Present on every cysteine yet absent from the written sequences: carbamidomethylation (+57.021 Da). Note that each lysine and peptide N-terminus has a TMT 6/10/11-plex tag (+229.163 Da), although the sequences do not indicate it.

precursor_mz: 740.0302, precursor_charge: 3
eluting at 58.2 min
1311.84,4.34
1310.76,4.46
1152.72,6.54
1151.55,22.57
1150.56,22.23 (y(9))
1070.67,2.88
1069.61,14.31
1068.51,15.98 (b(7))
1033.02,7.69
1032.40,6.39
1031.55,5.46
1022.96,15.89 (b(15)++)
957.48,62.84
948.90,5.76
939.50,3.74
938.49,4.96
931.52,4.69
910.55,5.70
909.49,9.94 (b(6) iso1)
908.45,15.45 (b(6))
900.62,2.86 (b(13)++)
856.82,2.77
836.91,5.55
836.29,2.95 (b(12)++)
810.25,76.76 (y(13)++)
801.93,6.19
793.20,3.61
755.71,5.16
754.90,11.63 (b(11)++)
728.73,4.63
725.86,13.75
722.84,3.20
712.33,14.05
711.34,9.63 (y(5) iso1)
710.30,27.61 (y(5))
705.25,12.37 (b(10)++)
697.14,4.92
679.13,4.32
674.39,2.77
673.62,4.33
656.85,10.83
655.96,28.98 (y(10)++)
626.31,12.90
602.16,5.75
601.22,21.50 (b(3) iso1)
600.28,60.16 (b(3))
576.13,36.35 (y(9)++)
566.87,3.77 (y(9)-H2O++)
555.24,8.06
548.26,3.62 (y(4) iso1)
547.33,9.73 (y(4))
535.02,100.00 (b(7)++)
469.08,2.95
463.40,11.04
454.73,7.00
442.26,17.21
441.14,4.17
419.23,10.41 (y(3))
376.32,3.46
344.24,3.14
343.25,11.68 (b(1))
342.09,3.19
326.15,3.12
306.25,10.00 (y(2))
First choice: LPCPPNCPDEVYQLMR (high)
Molecular formula: C93[13C]4H153N24[15N]O28S3
Share of listed intensity explained: 61%
Bond coverage: 10 of 15
Source protein: Tyrosine-protein kinase JAK1 (JAK1, P23458)
Position in protein: 1114-1129
Order taken from the database: P2-C3, P4-N6, P8-E10

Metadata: Organism(s): Homo sapiens. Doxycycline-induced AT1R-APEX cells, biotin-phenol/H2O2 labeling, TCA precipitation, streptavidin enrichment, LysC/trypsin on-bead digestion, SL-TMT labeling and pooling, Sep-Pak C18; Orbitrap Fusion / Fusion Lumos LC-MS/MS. Sample details: material: cells (streptavidin-enriched proximity-labeled proteins); genotype: doxycycline-inducible AT1R-APEX overexpression; extract: biotin-streptavidin enrichment; method: TMT multiplexed labeling, Orbitrap. Protein digestion was performed with trypsin. The fragmentation method was CID. MS2 resolution: low (0.5 m/z tolerance).